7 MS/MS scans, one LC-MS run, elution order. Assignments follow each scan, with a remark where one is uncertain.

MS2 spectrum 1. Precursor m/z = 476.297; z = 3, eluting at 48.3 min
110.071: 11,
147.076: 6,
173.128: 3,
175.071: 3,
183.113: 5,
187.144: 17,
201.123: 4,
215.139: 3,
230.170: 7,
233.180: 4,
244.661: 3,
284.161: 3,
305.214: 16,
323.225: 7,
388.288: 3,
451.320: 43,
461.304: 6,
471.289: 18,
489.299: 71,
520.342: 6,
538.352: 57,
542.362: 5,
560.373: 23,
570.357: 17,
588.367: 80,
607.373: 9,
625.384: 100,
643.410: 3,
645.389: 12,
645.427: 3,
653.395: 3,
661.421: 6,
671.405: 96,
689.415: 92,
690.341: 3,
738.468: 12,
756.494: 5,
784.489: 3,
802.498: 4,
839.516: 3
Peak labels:
  451.32 y1+
  538.35 y2+
  625.38 y3+
  738.47 y4+
  839.52 y5+
  489.30 b2+
  588.37 b3+
  689.42 b4+
  802.50 b5+
  520.34 y2-H2O+
  607.37 y3-H2O+
  471.29 b2-H2O+
  570.36 b3-H2O+
  671.41 b4-H2O+
  784.49 b5-H2O+
  461.30 a2+
  560.37 a3+
  661.42 a4+
  147.08 int(SS-CO)
  173.13 int(VT-CO)
  175.07 int(SS)
  183.11 int(VT-H2O)
  187.14 int(TI-CO)
  201.12 int(VT)
  215.14 int(TI)
  305.21 intact tag
Interpretation: (+304.21)-PSVTISSK(+304.21), probability 0.99
Mods: a TMTpro tag on the N-terminus and a TMTpro tag on K8
Calculated monoisotopic mass: 1425.8688 Da
Protein match: Neurofilament medium polypeptide (Nefm, P12839)
Protein positions: 428-435

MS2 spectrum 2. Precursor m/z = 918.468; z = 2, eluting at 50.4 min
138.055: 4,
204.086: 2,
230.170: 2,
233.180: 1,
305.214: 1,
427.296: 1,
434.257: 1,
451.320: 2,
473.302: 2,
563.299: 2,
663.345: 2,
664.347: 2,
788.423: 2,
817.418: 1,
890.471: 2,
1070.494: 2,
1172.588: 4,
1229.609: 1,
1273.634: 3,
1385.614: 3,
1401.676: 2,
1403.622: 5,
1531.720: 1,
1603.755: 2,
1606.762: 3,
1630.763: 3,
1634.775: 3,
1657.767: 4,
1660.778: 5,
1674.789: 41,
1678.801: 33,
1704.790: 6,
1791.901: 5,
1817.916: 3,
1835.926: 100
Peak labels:
  451.32 y1+
  1172.59 y7+
  1273.63 y8+
  434.26 b1+
  563.30 b2+
  664.35 b3+
  1070.49 b7+
  1385.61 b9+
  1835.93 p+
  305.21 intact tag
Interpretation: (+304.21)-EETPGTEWEK(+304.21), carrying a sodium ion in place of a proton (+21.982 Da) at an undetermined site, probability 0.40; something unlisted, probability 0.60

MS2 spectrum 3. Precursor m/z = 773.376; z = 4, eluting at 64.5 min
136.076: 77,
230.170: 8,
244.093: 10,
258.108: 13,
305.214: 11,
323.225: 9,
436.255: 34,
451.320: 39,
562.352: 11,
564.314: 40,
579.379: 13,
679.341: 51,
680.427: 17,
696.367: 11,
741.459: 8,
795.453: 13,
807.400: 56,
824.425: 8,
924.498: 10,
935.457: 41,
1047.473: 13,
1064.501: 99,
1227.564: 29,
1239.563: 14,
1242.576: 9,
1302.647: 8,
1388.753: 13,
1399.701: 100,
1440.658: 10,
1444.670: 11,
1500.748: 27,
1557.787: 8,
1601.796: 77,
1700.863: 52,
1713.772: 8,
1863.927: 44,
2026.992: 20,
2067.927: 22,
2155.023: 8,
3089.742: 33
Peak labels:
  451.32 y1+
  579.38 y2+
  680.43 y3+
  795.45 y4+
  924.50 y5+
  1302.65 y9+
  1399.70 y10+
  1500.75 y11+
  1601.80 y12+
  1700.86 y13+
  1863.93 y14+
  2026.99 y15+
  436.26 b1+
  564.31 b2+
  679.34 b3+
  807.40 b4+
  935.46 b5+
  1064.50 b6+
  1227.56 b7+
  2067.93 b15+
  562.35 y2-NH3+
  1047.47 b6-NH3+
  244.09 int(QD)
  258.11 int(QE)
  136.08 Y immonium
  305.21 intact tag
Interpretation: (+304.21)-MQDQQEYYVTTPGAEVEDTQK(+304.21) with a sodium ion in place of a proton (+21.982 Da) (unlocalised), probability 0.90

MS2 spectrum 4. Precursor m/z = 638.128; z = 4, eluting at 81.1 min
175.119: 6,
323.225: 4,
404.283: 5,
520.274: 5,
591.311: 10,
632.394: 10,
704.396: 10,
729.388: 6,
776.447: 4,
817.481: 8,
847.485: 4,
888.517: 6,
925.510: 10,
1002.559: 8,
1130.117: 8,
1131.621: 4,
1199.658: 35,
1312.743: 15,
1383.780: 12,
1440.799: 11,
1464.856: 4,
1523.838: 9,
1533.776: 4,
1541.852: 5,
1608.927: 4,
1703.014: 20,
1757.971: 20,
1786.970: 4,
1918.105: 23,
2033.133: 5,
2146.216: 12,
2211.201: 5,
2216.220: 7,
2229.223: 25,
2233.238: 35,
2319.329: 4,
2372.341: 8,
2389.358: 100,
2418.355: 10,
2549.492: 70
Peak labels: no ion series assigned
Interpretation: unassigned

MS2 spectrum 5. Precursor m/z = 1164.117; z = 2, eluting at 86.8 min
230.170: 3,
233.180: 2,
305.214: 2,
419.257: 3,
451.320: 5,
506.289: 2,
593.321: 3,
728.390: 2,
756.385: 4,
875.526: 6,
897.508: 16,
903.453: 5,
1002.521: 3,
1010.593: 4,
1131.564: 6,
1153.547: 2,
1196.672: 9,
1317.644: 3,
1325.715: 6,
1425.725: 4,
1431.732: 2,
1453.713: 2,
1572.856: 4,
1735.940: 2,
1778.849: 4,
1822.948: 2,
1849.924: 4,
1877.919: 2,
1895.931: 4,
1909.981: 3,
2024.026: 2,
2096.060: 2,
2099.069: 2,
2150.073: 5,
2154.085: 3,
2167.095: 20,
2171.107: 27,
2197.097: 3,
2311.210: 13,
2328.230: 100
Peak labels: no ion series assigned
Interpretation: unknown

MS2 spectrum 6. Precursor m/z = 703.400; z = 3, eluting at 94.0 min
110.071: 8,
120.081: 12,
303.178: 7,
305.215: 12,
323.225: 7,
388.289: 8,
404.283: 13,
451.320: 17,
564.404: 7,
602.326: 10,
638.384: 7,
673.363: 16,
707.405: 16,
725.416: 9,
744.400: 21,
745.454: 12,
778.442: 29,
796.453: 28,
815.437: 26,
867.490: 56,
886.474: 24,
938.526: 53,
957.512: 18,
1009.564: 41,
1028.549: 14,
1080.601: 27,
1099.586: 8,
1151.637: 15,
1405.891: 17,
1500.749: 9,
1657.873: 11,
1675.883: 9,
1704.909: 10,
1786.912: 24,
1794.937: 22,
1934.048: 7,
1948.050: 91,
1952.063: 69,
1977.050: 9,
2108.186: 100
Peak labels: no ion series assigned
Interpretation: unidentified

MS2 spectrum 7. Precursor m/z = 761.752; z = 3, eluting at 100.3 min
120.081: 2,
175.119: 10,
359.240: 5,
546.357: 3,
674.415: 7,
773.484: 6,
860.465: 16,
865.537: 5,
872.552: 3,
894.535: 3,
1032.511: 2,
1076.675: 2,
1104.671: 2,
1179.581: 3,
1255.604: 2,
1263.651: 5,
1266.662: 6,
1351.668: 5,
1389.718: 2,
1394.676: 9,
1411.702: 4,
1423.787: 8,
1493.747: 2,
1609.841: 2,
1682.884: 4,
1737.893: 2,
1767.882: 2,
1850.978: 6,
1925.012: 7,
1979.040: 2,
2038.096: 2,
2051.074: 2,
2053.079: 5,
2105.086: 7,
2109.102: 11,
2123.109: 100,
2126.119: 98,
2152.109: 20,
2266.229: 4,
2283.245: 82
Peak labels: no ion series assigned
Interpretation: no peptide assigned

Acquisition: Sample species: Rattus norvegicus. The sample: material: hippocampus; time: aged (70 weeks old at start); tmt mix: ethanol gavage and water gavage rats; fraction: 12. Proteins were subjected to digestion with trypsin. MS used: Q Exactive HF.